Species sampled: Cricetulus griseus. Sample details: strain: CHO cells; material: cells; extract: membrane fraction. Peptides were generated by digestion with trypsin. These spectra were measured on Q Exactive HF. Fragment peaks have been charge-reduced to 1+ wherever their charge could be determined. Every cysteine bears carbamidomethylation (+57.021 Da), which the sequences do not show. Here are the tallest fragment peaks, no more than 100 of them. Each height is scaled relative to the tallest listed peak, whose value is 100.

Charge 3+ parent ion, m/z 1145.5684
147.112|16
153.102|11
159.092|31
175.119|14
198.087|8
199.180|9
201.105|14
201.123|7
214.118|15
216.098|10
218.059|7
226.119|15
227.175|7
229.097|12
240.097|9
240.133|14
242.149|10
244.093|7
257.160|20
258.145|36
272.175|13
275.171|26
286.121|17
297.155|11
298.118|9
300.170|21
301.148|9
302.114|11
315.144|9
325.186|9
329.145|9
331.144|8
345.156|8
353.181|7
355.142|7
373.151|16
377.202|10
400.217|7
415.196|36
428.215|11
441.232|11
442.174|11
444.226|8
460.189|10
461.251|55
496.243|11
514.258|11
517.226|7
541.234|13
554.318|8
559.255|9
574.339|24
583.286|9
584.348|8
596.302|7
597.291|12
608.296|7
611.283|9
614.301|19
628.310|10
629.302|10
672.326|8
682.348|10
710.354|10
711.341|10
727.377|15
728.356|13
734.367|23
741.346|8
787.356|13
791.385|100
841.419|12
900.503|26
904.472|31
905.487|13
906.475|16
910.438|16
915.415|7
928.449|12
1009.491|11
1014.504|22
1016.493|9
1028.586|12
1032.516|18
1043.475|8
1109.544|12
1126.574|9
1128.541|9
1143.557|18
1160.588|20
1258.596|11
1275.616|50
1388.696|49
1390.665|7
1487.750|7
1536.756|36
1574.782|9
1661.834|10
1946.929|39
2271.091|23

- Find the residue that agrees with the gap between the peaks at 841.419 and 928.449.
  Peak-to-peak difference 87.030; matches serine (S), residue mass 87.032.

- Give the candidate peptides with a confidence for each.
  IWDVNVNSVVNTFPMGSSVLDQQLGCLWQK
Confidence: very strong, 99%

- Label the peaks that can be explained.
  147.11  y1
159.09  immonium W
198.09  int. NT-H2O
214.12  int. VN
216.10  int. NT
218.06  int. GC
242.15  int. QL
244.09  int. DQ
257.16  y2-H2O
258.15  y2-NH3
272.18  a2
275.17  y2
286.12  int. PMG
300.17  b2
301.15  int. VNS
302.11  int. WD
315.14  int. WQ
329.15  int. DVN
331.14  int. LGC
373.15  int. PMGS
400.22  int. VNSV
415.20  b3
428.22  int. DVNV
444.23  y3-NH3
461.25  y3
514.26  b4
559.26  int. PMGSSV
574.34  y4
611.28  b5-NH3
628.31  b5
629.30  y10-H2O^2+
710.35  b6-NH3
727.38  b6
734.37  y5
791.39  y6
841.42  b7
904.47  y7
910.44  b8-H2O
928.45  b8
1009.49  b9-H2O
1032.52  y8
1109.54  b10-NH3
1126.57  b10
1143.56  y9-NH3
1160.59  y9
1258.60  y10-NH3
1275.62  y10
1388.70  y11
1487.75  y12
1574.78  y13
1661.83  y14
1946.93  y17

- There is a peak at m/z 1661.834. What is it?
  m/z 1661.834 is due to y14, that is, the last 14 residues (SSVLDQQLGCLWQK), charge 1+.

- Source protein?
  Solute carrier family 2, facilitated glucose transporter member 9-like protein (H671_1g3114, A0A061IHI2), residues 251 to 280; the same sequence is also encoded elsewhere (other genes: 3).